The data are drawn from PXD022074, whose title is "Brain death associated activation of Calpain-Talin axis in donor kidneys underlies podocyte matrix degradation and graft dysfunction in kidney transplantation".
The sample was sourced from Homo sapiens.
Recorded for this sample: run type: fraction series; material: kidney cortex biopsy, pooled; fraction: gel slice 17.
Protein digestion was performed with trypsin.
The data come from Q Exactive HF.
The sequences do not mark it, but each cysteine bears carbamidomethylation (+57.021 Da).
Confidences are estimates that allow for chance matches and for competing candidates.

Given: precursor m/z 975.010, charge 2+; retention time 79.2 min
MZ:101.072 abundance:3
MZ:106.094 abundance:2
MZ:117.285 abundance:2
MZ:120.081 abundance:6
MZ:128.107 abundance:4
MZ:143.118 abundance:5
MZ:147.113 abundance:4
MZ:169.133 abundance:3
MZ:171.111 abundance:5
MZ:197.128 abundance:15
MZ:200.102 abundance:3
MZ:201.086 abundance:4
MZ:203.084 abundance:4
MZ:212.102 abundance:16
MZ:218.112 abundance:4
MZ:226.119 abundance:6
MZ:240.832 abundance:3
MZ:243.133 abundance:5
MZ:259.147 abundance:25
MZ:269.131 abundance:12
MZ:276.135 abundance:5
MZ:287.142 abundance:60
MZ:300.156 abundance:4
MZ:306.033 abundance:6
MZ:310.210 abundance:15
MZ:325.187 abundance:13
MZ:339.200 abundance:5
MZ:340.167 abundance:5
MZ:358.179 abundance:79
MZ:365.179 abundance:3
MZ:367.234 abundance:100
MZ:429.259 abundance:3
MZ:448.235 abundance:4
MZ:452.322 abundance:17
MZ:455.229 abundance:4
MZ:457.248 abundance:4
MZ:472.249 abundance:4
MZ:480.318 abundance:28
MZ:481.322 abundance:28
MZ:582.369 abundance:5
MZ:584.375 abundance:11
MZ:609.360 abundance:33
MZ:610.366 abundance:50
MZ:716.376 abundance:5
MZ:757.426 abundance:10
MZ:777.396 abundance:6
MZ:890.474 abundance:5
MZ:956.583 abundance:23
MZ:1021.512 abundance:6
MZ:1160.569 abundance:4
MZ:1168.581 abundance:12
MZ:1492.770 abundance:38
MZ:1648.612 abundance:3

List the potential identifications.
(+26.02)-LM(+15.99)AVPNLFMLETVDSVK, probability 90%

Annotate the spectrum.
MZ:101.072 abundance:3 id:unassigned
MZ:106.094 abundance:2 id:unassigned
MZ:117.285 abundance:2 id:unassigned
MZ:120.081 abundance:6 id:immonium F
MZ:128.107 abundance:4 id:unassigned
MZ:143.118 abundance:5 id:unassigned
MZ:147.113 abundance:4 id:y_1
MZ:169.133 abundance:3 id:unassigned
MZ:171.111 abundance:5 id:unassigned
MZ:197.128 abundance:15 id:unassigned
MZ:200.102 abundance:3 id:unassigned
MZ:201.086 abundance:4 id:unassigned
MZ:203.084 abundance:4 id:unassigned
MZ:212.102 abundance:16 id:unassigned
MZ:218.112 abundance:4 id:unassigned
MZ:226.119 abundance:6 id:unassigned
MZ:240.832 abundance:3 id:unassigned
MZ:243.133 abundance:5 id:unassigned
MZ:259.147 abundance:25 id:a_2
MZ:269.131 abundance:12 id:b_2-18
MZ:276.135 abundance:5 id:unassigned
MZ:287.142 abundance:60 id:b_2
MZ:300.156 abundance:4 id:unassigned
MZ:306.033 abundance:6 id:unassigned
MZ:310.210 abundance:15 id:unassigned
MZ:325.187 abundance:13 id:internal-PNL
MZ:339.200 abundance:5 id:unassigned
MZ:340.167 abundance:5 id:b_3-18
MZ:358.179 abundance:79 id:b_3
MZ:365.179 abundance:3 id:unassigned
MZ:367.234 abundance:100 id:unassigned
MZ:429.259 abundance:3 id:unassigned
MZ:448.235 abundance:4 id:y_4
MZ:452.322 abundance:17 id:unassigned
MZ:455.229 abundance:4 id:unassigned
MZ:457.248 abundance:4 id:b_4
MZ:472.249 abundance:4 id:unassigned
MZ:480.318 abundance:28 id:unassigned
MZ:481.322 abundance:28 id:unassigned
MZ:582.369 abundance:5 id:unassigned
MZ:584.375 abundance:11 id:unassigned
MZ:609.360 abundance:33 id:unassigned
MZ:610.366 abundance:50 id:unassigned
MZ:716.376 abundance:5 id:internal-PNLFML
MZ:757.426 abundance:10 id:unassigned
MZ:777.396 abundance:6 id:y_7
MZ:890.474 abundance:5 id:y_8
MZ:956.583 abundance:23 id:unassigned
MZ:1021.512 abundance:6 id:y_9
MZ:1160.569 abundance:4 id:unassigned
MZ:1168.581 abundance:12 id:y_10
MZ:1492.770 abundance:38 id:y_13
MZ:1648.612 abundance:3 id:unassigned

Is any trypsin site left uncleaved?
It has none.

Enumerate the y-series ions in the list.
y1, y4, y7, y8, y9, y10 and y13.